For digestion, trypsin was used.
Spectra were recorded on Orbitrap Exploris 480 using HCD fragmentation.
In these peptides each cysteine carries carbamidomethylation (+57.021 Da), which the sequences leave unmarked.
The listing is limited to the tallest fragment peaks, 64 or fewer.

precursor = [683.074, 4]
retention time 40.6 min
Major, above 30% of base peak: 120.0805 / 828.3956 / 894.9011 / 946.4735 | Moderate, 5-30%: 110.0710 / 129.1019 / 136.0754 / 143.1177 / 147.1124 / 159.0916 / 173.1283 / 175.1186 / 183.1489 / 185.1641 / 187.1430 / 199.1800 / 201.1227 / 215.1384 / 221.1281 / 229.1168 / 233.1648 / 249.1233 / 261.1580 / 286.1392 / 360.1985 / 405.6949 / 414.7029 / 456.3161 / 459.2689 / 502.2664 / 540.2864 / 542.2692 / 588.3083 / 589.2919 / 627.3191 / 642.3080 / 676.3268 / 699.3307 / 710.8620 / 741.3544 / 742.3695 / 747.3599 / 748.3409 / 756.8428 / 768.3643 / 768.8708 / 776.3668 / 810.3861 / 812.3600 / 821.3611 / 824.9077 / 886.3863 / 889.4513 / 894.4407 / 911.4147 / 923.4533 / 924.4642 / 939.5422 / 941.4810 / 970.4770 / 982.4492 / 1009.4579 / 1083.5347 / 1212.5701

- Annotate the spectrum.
  175.1186 y1; 360.1985 y3; 459.2689 y4; 588.3083 y5; 776.3668 y7; 889.4513 y8; 946.4735 y9; 1083.5347 y10; 542.2692 y10 2+; 1212.5701 y11; 642.3080 y12 2+; 699.3307 y13 2+; 756.8428 y14 2+; 821.3611 y15 2+; 894.9011 y16 2+; 540.2864 b5; 627.3191 b6; 741.3544 b7; 828.3956 b8; 414.7029 b8 2+; 941.4810 b9; 748.3409 y14-NH3 2+; 812.3600 y15-H2O 2+; 886.3863 y16-NH3 2+; 810.3861 b8-H2O; 405.6949 b8-H2O 2+; 924.4642 b9-NH3; 173.1283 SL-CO internal; 201.1227 SL internal; 229.1168 EV internal; 233.1648 LF-CO internal; 261.1580 LF internal; 286.1392 EVG internal; 110.0710 immonium H; 120.0805 immonium F; 159.0916 immonium W

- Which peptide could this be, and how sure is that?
  KGPAWSNSLFEDNAEHGLGMEVGQR
Probability: 99%

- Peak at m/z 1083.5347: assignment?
  Ion: y10. m/z: 1083.5347. Corresponds to the last 10 residues (HGLGMEVGQR), charge 1+.

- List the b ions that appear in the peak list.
  b5, b6, b7, b8 and b9.

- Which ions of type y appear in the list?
  y1, y3, y4, y5, y7, y8, y9, y10, y11, y12, y13, y14, y15 and y16.